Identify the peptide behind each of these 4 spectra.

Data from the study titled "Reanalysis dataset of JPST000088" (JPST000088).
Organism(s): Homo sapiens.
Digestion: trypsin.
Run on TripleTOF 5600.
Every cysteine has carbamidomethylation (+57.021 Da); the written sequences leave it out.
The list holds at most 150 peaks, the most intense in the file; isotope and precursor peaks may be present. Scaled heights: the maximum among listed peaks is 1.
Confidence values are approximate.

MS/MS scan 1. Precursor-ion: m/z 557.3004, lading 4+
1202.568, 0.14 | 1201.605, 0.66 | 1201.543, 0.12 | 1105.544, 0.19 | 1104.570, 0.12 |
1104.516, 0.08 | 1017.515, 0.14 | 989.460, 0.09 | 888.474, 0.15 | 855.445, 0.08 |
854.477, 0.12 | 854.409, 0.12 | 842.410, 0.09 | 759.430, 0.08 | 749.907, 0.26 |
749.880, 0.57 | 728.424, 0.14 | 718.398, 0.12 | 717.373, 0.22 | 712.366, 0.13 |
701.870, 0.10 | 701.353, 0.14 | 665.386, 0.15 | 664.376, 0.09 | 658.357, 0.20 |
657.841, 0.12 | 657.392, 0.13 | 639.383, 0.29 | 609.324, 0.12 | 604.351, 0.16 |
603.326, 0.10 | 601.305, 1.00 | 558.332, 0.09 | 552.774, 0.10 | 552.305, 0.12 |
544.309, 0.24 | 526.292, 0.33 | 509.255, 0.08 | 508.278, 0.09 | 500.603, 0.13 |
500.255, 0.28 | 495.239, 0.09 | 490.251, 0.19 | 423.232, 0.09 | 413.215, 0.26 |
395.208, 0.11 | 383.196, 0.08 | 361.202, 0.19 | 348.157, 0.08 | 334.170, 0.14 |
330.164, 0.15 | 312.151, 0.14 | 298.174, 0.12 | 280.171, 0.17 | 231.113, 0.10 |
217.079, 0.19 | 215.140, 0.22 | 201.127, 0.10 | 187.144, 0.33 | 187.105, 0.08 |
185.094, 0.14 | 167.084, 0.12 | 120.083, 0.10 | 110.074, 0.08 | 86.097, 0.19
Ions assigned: imm L/I (86.097), imm H (110.074), a2 (187.144), b2 (215.140), internal-PSY (348.157), y2 (361.202), y3 (490.251), y12^3 (500.255), y7^2 (509.255), b5-H2O (526.292), b5 (544.309), y8^2 (552.774), y9^2 (601.305), y4 (603.326), b6-H2O (639.383), b6 (657.392), y10^2 (657.841), y11^2 (701.353), y5 (717.373), b7 (728.424), y12^2 (749.880), b18-H2O^2 (1017.515), y8 (1104.516), y9 (1201.605)
Peptide call: TILSELAPSLPSYHNLEWR (0.99)
Share of listed intensity explained: 53%; Cleavages seen: 13 of 18; Order taken from the database: T1-I2, L3-E5, Y13-H14, W18-R19

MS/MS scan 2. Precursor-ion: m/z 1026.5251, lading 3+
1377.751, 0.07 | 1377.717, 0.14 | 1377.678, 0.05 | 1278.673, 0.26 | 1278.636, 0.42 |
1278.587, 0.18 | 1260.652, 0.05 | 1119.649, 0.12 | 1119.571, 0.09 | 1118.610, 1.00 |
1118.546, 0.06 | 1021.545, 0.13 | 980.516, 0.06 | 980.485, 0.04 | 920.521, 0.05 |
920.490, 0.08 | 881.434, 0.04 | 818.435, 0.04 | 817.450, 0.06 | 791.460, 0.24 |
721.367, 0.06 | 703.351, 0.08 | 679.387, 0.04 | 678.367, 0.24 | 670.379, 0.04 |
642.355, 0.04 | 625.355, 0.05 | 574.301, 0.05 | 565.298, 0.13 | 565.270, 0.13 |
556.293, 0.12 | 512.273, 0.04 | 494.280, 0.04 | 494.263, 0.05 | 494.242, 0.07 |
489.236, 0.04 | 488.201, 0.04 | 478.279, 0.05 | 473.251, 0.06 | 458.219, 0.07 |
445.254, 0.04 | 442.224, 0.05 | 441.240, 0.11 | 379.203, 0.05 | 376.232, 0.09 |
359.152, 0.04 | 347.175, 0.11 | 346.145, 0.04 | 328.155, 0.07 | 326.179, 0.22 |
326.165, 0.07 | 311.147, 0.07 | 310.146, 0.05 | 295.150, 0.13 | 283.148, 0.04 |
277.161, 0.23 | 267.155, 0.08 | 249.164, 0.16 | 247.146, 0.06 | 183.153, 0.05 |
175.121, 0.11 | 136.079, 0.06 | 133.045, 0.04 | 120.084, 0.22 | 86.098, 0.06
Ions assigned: imm L/I (86.098), imm F (120.084), imm C(cam) (133.045), imm Y (136.079), y1 (175.121), a2 (249.164), b2 (277.161), y5^2 (283.148), internal-PTE-H2O (310.146), internal-PTE (328.155), y3 (347.175), b3 (376.232), internal-PTEI (441.240), y4 (494.242), y5 (565.270), b5 (670.379), y6 (678.367), internal-PLDFTF (721.367), y7 (791.460), b6 (817.450), y8 (920.490), b7 (980.485), y9 (1021.545), y10 (1118.610), y11 (1278.636), y12 (1377.678)
Peptide call: YLVFFFYPLDFTFVCPTEIIAFGDR (0.90)
Share of listed intensity explained: 57%; Cleavages seen: 16 of 24; Order taken from the database: Y1-L2, P8-F13, G23-D24

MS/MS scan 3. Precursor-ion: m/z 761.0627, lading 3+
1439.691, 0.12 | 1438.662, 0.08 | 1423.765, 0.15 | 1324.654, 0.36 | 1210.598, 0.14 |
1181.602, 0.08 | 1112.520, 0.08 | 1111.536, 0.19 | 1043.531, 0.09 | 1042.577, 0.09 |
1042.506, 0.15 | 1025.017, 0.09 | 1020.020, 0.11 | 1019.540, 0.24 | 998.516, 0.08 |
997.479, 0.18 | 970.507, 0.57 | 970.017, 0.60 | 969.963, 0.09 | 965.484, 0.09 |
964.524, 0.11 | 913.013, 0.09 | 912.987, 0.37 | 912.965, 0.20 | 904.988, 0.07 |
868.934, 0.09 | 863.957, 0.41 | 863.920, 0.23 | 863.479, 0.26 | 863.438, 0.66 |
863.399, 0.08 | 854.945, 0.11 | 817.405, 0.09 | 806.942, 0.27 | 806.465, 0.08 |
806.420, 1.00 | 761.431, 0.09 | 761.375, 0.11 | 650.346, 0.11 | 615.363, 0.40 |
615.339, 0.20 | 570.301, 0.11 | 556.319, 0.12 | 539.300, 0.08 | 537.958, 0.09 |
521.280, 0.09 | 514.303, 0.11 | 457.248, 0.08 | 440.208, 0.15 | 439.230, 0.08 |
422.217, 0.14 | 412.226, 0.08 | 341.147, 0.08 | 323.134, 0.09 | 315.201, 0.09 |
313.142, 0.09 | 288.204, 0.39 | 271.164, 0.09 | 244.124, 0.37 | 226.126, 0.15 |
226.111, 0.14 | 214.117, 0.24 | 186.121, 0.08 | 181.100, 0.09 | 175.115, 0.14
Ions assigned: y1 (175.115), y2 (288.204), b5-H2O (439.230), b5-NH3 (440.208), b5 (457.248), y4 (514.303), b6 (556.319), internal-PTNTR (570.301), y5 (615.339), y11^2 (650.346), y14^2 (806.420), y7 (817.405), y15^2 (863.438), y16^2 (912.965), b10-NH3 (965.484), b19^2 (997.479), y18^2 (1019.540), y9 (1042.506), y10-NH3 (1181.602)
Peptide call: GSVVNVNPTNTRPQSDTPEIR (0.99)
Share of listed intensity explained: 36%; Cleavages seen: 11 of 20; Order taken from the database: G1-V3, V4-N5, P8-N10, T11-R12, P13-Q14, S15-D16, P18-E19

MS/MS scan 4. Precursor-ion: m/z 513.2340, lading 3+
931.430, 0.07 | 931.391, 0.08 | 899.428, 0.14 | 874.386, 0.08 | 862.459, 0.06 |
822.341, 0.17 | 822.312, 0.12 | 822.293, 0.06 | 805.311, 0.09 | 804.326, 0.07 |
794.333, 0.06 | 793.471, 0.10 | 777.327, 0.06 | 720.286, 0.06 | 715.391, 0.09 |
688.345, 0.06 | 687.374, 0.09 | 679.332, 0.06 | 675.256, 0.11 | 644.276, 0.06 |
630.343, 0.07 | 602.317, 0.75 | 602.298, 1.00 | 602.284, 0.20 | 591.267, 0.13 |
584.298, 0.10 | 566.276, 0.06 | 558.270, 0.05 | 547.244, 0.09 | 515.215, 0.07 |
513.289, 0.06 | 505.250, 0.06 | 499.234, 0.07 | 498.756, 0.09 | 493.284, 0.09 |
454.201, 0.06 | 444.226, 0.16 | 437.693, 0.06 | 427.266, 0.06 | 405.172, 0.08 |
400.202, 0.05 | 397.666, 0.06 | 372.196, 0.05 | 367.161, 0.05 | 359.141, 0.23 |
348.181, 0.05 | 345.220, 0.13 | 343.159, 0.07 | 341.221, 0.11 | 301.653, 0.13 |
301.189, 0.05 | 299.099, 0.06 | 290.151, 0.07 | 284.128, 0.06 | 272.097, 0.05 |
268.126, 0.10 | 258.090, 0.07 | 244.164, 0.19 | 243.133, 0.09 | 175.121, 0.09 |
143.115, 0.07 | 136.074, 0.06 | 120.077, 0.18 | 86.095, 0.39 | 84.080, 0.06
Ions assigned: y1 (175.121), y2 (290.151), y3 (405.172), y7^2 (437.693), y4 (591.267), y5 (720.286), y6 (777.327), y7 (874.386), y8 (931.391)
Peptide call: AVSDSFGPGEWDDR (0.90)
Share of listed intensity explained: 9%; Cleavages seen: 8 of 13; Order taken from the database: A1-F6
Looks chimeric with: GDLNDCFIPCTPK (3+, m/z 512.90): y3 (345.220), y4 (505.250), b5 (515.215), y6 (715.391), y7 (862.459)